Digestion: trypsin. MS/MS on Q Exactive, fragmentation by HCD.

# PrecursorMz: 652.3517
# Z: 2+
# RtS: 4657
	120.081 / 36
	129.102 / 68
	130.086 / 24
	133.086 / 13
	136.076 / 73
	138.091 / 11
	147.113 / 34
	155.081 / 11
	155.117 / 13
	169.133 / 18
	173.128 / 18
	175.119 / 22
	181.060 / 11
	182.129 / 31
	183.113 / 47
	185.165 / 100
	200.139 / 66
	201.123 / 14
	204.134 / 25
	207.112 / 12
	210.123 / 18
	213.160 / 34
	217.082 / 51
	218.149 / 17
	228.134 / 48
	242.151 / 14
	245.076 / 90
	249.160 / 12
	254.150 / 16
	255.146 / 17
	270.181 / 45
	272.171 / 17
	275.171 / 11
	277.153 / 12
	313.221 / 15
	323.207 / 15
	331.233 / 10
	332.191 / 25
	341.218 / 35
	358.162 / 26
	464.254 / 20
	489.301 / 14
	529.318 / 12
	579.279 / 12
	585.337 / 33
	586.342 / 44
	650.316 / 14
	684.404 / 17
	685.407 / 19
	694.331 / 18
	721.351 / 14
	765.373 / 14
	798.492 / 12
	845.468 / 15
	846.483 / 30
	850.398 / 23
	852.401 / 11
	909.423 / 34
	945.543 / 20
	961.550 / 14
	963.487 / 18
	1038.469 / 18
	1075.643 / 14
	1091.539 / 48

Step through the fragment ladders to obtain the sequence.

The neutral mass calculated from the precursor m/z 652.3517 and charge 2+ is 1302.689 Da.

y series, C-terminal residue first, counted from water plus a proton (19.018):
y1 147.113: +128.095 = K
y 464.254: +317.141 = an unread stretch
y 579.279: +115.025 = D
y 650.316: +71.037 = A
y 721.351: +71.035 = A
y 850.398: +129.047 = E
y 963.487: +113.089 = L/I
y 1091.539: +128.052 = a gap that could be Q, or A + G
Step from the final y ion to the whole peptide (MH+): 212.16 = a gap that could be L/I + V

Stepping through the b ions from the N-terminus, beginning from a proton (1.007):
b2 213.160: +212.153 = a gap that could be L/I + V
b3 270.181: +57.021 = G
b4 341.218: +71.037 = A

Together the steps give [212.153 Da]GALEAAD[317.141 Da]K, with each open stretch written as its mass. Each L may be isoleucine.

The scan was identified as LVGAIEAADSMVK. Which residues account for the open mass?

212.153: LV, 212.152 by calculation
317.141: SMV, 317.141 by calculation
Peptide mass: 1302.685 Da (calculated).

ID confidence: 99%
Marked peaks: 129.102 = y1-H2O, 130.086 = y1-NH3, 147.113 = y1, 185.165 = a2, 213.160 = b2, 228.134 = int VGA, 242.151 = int GAI, 270.181 = b3, 313.221 = a4, 323.207 = b4-H2O, 341.218 = b4, 464.254 = y4, 579.279 = y5, 650.316 = y6, 721.351 = y7, 850.398 = y8, 963.487 = y9, 1091.539 = y11